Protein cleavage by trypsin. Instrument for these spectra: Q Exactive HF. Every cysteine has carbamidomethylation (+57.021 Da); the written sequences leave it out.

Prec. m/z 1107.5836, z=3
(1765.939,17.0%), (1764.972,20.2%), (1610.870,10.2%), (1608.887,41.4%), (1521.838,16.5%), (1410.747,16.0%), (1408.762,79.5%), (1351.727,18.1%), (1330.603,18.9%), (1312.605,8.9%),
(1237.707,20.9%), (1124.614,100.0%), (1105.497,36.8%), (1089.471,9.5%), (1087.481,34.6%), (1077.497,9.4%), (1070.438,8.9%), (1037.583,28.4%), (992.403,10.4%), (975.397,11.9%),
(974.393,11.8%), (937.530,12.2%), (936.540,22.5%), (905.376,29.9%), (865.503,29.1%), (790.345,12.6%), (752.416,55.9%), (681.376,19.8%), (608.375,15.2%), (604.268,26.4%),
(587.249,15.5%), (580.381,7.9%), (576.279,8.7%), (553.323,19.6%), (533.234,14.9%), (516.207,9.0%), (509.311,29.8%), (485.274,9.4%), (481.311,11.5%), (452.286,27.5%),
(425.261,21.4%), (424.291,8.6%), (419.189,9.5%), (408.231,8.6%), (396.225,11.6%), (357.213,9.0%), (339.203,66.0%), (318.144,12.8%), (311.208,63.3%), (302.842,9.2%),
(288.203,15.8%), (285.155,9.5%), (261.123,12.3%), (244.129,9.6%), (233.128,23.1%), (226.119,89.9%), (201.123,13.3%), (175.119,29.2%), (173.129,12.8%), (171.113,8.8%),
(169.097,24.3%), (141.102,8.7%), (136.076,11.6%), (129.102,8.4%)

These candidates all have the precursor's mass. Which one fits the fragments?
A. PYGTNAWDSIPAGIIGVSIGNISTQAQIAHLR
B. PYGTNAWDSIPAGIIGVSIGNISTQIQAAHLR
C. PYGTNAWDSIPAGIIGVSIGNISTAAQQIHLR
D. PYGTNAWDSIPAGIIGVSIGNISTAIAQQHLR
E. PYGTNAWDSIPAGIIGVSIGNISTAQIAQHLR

The answer is D, PYGTNAWDSIPAGIIGVSIGNISTAIAQQHLR. Matched b and y ion counts: 22 for A, 22 for B, 23 for C, 26 for D and 24 for E.

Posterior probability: 99%
Fragment annotation: Y immonium = 136.08, internal-PA-CO = 141.10, internal-PA = 169.10, internal-GI = 171.11, internal-SI-CO = 173.13, y1 = 175.12, internal-SI = 201.12, internal-PAG = 226.12, a2 = 233.13, internal-GVS = 244.13, b2 = 261.12, internal-IGN = 285.16, y2 = 288.20, b3 = 318.14, internal-IPAG = 339.20, internal-IGVS = 357.21, y3-NH3 = 408.23, b4 = 419.19, y3 = 425.26, internal-PAGII = 452.29, internal-PAGIIG = 509.31, b5-NH3 = 516.21, b5 = 533.23, y4 = 553.32, a6 = 576.28, b6-NH3 = 587.25, b6 = 604.27, y5 = 681.38, y6 = 752.42, b7 = 790.35, y7 = 865.50, b8 = 905.38, y8 = 936.54, b9-H2O = 974.39, b9-NH3 = 975.40, b9 = 992.40, y9 = 1037.58, a10 = 1077.50, b10-H2O = 1087.48, b10 = 1105.50, y10 = 1124.61, y11 = 1237.71, b13-H2O = 1312.61, b13 = 1330.60, y12 = 1351.73, y13 = 1408.76, y14 = 1521.84, y15 = 1608.89, y17 = 1764.97